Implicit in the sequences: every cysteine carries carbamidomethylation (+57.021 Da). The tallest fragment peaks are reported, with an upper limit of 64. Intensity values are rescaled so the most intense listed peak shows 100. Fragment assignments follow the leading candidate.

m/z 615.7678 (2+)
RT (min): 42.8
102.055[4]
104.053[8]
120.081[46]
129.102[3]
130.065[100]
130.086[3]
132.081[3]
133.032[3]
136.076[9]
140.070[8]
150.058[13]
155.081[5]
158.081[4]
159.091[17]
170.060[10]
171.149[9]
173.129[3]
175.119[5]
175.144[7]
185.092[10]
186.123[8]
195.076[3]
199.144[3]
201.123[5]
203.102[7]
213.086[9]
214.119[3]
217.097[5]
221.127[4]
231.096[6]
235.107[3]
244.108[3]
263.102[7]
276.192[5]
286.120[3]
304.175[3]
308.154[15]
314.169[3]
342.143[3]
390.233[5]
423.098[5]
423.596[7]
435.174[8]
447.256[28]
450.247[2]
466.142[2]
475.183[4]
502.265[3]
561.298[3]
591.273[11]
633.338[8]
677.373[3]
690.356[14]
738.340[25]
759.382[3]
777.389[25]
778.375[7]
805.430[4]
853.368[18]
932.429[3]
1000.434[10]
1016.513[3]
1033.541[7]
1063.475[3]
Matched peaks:
y1 +M	150.06
y4 +PGM	435.17
y5 +R	591.27
y6 +F	738.34
y7 +D	853.37
y8 +F	1000.43
b2 +ET	231.10
b2-H2O	213.09
b4-H2O	475.18
b8-H2O	932.43
a1	102.06
a2	203.10
int(PGM)	286.12
Imm-M	104.05
Imm-F	120.08
Sequences that fit:
1) ETFDFRPGMM, 0.99
Calculated monoisotopic mass: 1229.5209 Da
Cleavages seen: 6 of 9
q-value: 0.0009
Order not fixed by the main ion series: E1-T2, P7-M9

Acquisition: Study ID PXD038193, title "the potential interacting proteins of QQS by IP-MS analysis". The biological material was derived from Arabidopsis thaliana. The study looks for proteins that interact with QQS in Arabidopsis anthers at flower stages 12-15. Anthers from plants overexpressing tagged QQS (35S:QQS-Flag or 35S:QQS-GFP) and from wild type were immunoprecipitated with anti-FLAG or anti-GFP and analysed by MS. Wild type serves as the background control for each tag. The sample: material: anthers; time: flower stage 12-15; genotype: QQS overexpression (35S:QQS-GFP); extract: anti-GFP immunoprecipitation. Digest: trypsin. Recorded with HCD fragmentation (instrument: LTQ).